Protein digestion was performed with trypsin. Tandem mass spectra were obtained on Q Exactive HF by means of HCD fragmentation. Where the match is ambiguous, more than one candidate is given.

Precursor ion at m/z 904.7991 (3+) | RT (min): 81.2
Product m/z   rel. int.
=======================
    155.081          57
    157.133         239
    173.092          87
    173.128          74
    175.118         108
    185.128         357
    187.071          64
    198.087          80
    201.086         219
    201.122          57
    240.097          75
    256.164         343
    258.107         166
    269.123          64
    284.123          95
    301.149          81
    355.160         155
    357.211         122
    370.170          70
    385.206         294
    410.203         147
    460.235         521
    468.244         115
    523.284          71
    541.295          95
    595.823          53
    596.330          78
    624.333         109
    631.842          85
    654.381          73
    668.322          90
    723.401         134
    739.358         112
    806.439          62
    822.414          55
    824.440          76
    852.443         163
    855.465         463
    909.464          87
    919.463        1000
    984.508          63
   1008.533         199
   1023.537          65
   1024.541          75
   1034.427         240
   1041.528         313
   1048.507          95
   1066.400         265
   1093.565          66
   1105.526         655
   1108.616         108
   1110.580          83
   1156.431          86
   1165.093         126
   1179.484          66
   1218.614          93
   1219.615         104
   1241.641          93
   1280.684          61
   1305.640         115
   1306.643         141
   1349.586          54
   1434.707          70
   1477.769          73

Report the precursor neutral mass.
The neutral mass is 2711.375 Da, from (m/z − 1.00728) × 3.

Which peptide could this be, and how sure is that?
ALAEPGEAIGVVTAQSIGEPGTQM(+15.99)TLR
Confidence: 99%
Close rivals: -

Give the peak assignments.
y1	175.118
y7	822.414
y8	919.463
y8++	460.235
y9	1048.507
y10	1105.526
y11	1218.614
y12	1305.640
b2	185.128
b3	256.164
b4	385.206
b7	668.322
b8	739.358
b9	852.443
b10	909.464
b11	1008.533
y8-CH4SO	855.465
y9-CH4SO	984.508
y10-CH4SO	1041.528
y12-CH4SO	1241.641
a2	157.133
a4	357.211
internal PG	155.081
internal TA	173.092
internal VT-CO	173.128
internal GE	187.071
internal AE	201.086
internal VT	201.122
internal GEA-H2O	240.097
internal GEA	258.107
internal EPG	284.123
internal TAQ	301.149
internal AEPG	355.160
internal PGEAI	468.244
y11 iso1	1219.615
y12 iso1	1306.643

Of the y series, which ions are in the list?
y1, y7, y8, y9, y10, y11 and y12.

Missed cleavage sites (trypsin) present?
There are none.

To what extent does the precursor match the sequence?
Expected m/z 904.8006; deviation -1.7 ppm.

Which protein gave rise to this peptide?
Multifunctional fusion protein (rpoA, A0A060HJ87), residues 986 to 1012.